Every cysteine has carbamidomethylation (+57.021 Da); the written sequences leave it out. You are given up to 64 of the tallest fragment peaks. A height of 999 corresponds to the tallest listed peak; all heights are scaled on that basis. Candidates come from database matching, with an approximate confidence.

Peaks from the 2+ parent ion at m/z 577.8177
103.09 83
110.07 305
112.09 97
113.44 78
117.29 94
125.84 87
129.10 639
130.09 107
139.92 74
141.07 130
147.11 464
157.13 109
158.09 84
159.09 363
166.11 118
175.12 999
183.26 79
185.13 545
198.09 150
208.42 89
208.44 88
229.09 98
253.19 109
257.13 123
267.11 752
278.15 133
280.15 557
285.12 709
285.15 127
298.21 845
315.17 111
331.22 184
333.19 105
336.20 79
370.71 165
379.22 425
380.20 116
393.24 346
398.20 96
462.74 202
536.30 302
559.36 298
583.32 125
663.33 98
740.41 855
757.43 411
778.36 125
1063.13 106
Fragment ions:
* 175.12 = y1
* 331.22 = y2
* 757.43 = y6
* 379.22 = y6++
* 536.30 = y10++
* 141.07 = b2
* 198.09 = b3
* 285.12 = b4
* 398.20 = b5
* 158.09 = y1-NH3
* 740.41 = y6-NH3
* 370.71 = y6-NH3++
* 267.11 = b4-H2O
* 380.20 = b5-H2O
* 257.13 = a4
* 315.17 = internal-GGSL
* 583.32 = internal-PESLR
* 112.09 = Imm-R-NH3
Putative IDs:
1. (+26)-GGGSLPESLRR, probability 90%
Mods: an acetaldehyde adduct on the N-terminus | Theoretical neutral mass: 1153.6204 Da | Precursor mass error: +0.4 ppm | Explained intensity: 47% | Bond coverage: 7 of 10 | Measured neutral mass: 1153.621 Da | Order taken from the database: P6-L9

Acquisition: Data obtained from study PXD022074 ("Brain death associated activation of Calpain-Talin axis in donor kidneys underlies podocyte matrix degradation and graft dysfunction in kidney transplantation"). The sample originates from Homo sapiens. Conditions of this sample: run type: fraction series; material: kidney cortex biopsy, pooled; fraction: gel slice 16. Proteins were cut into peptides with trypsin. For these measurements the instrument was Q Exactive HF.